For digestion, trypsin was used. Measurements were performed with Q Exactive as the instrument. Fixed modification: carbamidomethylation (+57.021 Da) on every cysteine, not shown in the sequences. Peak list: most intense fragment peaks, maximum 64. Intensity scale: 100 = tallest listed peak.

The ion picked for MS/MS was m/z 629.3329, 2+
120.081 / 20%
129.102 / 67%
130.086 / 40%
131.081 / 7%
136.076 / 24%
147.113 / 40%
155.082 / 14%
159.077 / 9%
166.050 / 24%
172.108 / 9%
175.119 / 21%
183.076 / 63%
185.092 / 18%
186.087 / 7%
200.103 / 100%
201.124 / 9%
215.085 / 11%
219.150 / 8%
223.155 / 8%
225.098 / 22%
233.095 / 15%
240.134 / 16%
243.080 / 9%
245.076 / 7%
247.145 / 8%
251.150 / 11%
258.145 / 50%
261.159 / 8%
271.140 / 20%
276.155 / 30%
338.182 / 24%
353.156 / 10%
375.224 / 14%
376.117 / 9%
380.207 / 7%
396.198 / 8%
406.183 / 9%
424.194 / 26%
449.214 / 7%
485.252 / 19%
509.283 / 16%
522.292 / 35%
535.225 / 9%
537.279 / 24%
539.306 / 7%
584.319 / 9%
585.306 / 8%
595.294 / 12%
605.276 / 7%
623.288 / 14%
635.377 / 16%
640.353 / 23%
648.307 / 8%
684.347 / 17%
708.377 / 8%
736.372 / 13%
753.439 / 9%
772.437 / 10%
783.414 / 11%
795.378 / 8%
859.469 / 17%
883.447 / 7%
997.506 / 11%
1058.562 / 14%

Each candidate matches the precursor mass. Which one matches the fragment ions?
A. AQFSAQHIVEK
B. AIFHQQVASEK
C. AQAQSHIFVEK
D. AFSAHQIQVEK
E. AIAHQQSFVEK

C - AQAQSHIFVEK. Matched b and y ions by option: 7 for A, 3 for B, 13 for C, 4 for D and 7 for E.

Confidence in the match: 99%
Matched peaks:
120.081 imm. F
129.102 y1-H2O
130.086 y1-NH3
147.113 y1
172.108 a2
183.076 b2-NH3
200.103 b2
219.150 internal FV-CO
223.155 internal HI-CO
225.098 internal SH
247.145 internal FV
251.150 internal HI
258.145 y2-H2O
261.159 internal IF
271.140 b3
276.155 y2
338.182 internal SHI
353.156 internal QSH
375.224 y3
424.194 internal AQSH
485.252 internal SHIF
522.292 y4
585.306 y10-NH3^2+
595.294 a6
605.276 b6-H2O
623.288 b6
635.377 y5
708.377 a7
736.372 b7
772.437 y6
859.469 y7
883.447 b8
1058.562 y9